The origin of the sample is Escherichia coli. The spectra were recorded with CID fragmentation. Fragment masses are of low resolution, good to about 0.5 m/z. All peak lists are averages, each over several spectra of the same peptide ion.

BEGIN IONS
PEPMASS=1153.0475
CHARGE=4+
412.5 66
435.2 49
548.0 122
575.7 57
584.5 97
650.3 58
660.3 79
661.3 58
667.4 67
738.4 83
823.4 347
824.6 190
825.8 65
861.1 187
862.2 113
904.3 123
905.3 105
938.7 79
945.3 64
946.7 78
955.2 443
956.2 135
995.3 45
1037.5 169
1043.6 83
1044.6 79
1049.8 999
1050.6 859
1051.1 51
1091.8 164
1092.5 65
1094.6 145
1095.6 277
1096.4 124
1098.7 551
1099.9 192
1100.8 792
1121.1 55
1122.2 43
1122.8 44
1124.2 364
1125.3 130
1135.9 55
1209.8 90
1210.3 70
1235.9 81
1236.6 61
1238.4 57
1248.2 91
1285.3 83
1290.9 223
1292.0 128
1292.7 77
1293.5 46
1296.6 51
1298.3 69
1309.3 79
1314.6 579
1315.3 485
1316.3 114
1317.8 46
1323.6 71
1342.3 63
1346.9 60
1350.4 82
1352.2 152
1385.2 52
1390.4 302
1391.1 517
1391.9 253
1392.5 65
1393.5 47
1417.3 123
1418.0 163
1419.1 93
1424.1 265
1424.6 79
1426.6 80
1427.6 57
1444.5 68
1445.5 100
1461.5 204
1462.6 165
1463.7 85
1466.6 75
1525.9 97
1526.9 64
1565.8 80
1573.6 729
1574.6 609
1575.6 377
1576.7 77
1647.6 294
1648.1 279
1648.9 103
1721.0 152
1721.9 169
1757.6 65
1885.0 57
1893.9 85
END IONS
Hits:
1. NPQVDIAEDNAFFPSEYSLSQYTSPVSDLDGVDYPKPYRGK: probable, 90%
Modified residues: none
Formula: C207H302N50O70
Monoisotopic mass: 4608.1609 Da
Explained intensity: 21%
Source protein: Protein/nucleic acid deglycase 1 (hchA, P31658)
Position in protein: 8-48
Residues the ladder does not order: N1-Q3, D5-I6, E8-A11, P14-S15, E16-L19, S20-K41
Peak labels: {"584.5": "b11++", "650.3": "b6-NH3", "667.4": "b6", "738.4": "b7", "823.4": "b15++", "1236.6": "y22++", "1296.6": "b12-H2O", "1314.6": "b12", "1315.3": "y35+++", "1391.1": "y37+++", "1418.0": "y25++ or y38-H2O+++", "1424.1": "y38+++", "1461.5": "b13", "1462.6": "b13 iso1", "1565.8": "y28-H2O++", "1648.1": "y29++"}